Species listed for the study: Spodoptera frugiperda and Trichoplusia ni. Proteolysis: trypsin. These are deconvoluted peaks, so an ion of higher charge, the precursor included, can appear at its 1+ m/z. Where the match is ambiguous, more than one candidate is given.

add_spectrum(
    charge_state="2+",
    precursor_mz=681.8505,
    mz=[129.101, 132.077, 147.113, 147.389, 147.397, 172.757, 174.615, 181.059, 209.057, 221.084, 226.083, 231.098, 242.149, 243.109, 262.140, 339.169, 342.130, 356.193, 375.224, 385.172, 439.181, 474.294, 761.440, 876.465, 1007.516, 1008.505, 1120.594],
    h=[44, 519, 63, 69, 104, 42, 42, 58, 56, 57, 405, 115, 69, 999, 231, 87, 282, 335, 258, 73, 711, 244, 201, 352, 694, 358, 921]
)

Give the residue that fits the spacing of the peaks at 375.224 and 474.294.
The spacing of 99.070 matches valine (V), whose residue mass is 99.068.

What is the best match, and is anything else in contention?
{"NQIMDSTVVLDK": "confident"}

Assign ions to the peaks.
129.101: y1-H2O
147.113: y1
226.083: b2-NH3
242.149: internal QI
243.109: b2
262.140: y2
339.169: b3-NH3
356.193: b3
375.224: y3
474.294: y4
761.440: y7
876.465: y8
1007.516: y9
1120.594: y10

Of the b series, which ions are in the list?
b2 and b3.

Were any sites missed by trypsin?
There are none.

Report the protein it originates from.
Inner centromere protein A isoform X1 (LOC113502905, A0A7E5WIE1, Trichoplusia ni), residues 453 to 464.

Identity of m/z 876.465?
It is y8 at m/z 876.465: the last 8 residues (DSTVVLDK), charge 1+.